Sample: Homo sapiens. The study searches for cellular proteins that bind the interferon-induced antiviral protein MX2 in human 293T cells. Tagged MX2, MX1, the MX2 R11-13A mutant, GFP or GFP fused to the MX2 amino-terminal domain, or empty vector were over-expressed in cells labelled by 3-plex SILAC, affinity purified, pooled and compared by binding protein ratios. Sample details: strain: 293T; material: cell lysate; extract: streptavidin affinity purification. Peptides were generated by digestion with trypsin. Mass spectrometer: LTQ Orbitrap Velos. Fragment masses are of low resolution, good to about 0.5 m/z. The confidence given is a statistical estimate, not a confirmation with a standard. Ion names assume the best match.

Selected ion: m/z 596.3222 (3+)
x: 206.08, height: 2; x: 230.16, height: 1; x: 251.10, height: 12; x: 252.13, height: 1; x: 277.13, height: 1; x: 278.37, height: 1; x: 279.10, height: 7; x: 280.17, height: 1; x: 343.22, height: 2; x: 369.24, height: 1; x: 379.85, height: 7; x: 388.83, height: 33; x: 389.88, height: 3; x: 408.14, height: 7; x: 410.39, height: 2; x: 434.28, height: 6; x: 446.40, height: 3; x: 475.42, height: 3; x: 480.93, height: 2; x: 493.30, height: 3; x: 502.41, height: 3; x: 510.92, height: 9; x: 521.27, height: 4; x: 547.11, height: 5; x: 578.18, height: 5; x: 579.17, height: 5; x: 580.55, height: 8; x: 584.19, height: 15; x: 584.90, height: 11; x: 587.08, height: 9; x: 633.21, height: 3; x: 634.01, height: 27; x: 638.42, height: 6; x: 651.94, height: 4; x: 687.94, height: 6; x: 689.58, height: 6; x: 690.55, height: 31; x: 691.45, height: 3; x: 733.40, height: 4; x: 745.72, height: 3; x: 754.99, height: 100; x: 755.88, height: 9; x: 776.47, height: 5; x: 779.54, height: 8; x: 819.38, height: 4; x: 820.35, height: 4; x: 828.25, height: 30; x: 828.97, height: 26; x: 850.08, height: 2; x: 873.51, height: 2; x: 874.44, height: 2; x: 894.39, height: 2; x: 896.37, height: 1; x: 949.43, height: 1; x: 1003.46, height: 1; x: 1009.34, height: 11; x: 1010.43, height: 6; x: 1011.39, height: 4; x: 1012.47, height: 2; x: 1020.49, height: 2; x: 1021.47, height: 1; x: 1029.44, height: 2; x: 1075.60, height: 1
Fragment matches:
a2	251.10
b2	279.10
y7++	388.83
b3	408.14
y4	434.28
y8++	446.40
y9++	510.92
b4	521.27
y10++	584.19
y11++	634.01
y12++	690.55
y13++	754.99
y7	776.47
y14++	828.25
b7	896.37
y9	1020.49
y9 13C	1021.47
Suggested sequence: MFEIVFEDPK[+4.0251]IPGEK[+4.0251]
Match probability: 99%
Modifications: a SILAC label on K10 and a SILAC label on K15; Precursor mass error: -0.8 ppm; Matched intensity: 60%; From protein: Bifunctional glutamate/proline--tRNA ligase (EPRS1, P07814); Position in protein: 1251-1265; Species: Homo sapiens; Observed mass: 1785.945 Da; Residues whose order the peaks leave open: P9-I11, P12-K15